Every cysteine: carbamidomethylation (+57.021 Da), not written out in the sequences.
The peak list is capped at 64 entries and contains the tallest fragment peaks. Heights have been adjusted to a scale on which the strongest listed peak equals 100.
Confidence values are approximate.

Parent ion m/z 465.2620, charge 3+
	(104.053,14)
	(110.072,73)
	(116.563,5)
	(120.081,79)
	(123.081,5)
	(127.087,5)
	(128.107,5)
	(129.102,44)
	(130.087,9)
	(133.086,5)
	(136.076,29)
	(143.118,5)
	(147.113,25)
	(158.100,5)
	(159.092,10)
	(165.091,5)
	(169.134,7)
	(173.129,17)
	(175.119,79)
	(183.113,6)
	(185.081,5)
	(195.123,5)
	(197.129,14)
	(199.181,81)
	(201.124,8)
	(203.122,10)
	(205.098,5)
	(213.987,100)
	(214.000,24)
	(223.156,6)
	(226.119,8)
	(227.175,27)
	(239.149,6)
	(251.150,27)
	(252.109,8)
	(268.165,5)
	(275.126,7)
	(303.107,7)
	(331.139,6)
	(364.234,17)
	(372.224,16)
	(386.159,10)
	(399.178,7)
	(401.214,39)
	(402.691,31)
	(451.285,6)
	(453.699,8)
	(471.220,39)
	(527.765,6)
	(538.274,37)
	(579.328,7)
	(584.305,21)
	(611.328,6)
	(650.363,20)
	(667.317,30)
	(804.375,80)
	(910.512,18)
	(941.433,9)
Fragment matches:
m/z 175.119: y1 +R
m/z 401.214: y3 +PE
m/z 538.274: y4 +H
m/z 667.317: y5 +E
m/z 804.375: y6 +H
m/z 402.691: y6 2+
m/z 941.433: y7 +H
m/z 471.220: y7 2+
m/z 527.765: y8 2+ +L
m/z 584.305: y9 2+ +L
m/z 227.175: b2 +LI
m/z 364.234: b6 2+
m/z 199.181: a2
m/z 223.156: int. LH-CO
m/z 251.150: int. LH
m/z 275.126: int. HH
m/z 110.072: imm(H)
Best match: LILLHHEHPER, 99%
Modified residues: none
Mass error: +1.1 ppm
Bond coverage: 8 of 10
Source protein: AT-rich interactive domain-containing protein 1B (ARID1B, Q8NFD5)
Position in protein: 2048-2058
Species: Homo sapiens
Order not fixed by the main ion series: P9-E10

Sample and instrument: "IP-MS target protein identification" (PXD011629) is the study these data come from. Proteins were subjected to digestion with trypsin. Frag. method: HCD.